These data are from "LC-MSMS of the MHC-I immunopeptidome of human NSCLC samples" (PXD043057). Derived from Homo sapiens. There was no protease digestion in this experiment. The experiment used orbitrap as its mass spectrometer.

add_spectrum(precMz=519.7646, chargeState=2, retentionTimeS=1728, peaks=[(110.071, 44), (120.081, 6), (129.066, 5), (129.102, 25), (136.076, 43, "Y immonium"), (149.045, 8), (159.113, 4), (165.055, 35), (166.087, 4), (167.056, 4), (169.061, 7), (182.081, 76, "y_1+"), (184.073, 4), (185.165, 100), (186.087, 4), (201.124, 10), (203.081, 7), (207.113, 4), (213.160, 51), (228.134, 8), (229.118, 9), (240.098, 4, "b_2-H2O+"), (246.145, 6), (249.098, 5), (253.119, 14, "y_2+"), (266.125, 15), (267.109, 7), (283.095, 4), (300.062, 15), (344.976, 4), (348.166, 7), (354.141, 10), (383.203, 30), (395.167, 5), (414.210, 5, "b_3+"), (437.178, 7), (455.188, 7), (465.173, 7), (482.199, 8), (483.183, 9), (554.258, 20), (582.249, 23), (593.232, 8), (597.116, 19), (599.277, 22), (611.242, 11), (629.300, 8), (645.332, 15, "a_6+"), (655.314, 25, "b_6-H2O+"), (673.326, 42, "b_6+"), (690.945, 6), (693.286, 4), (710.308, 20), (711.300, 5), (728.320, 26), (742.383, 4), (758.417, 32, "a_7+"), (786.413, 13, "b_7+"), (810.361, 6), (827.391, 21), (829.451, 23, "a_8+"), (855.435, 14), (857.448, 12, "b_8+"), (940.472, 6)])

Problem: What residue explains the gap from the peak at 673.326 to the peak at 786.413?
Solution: The residue mass of leucine or isoleucine (L/I) is 113.084, which matches the gap of 113.087.

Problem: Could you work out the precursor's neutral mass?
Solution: 1037.515 Da; that is (m/z − 1.00728) times 2.

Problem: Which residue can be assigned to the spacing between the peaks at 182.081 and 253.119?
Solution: It works out to 71.038, which fits alanine (A) (residue mass 71.037).

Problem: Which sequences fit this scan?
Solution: EQRASTIAY (near certain)
Likely co-fragmented peptide: VLVESEHQV, 2+, precursor 520.27. Ions: 213.160 (b_2+), 246.145 (y_2+), 383.203 (y_3+), 599.277 (y_5+), 728.320 (y_6+), 827.391 (y_7+), 940.472 (y_8+)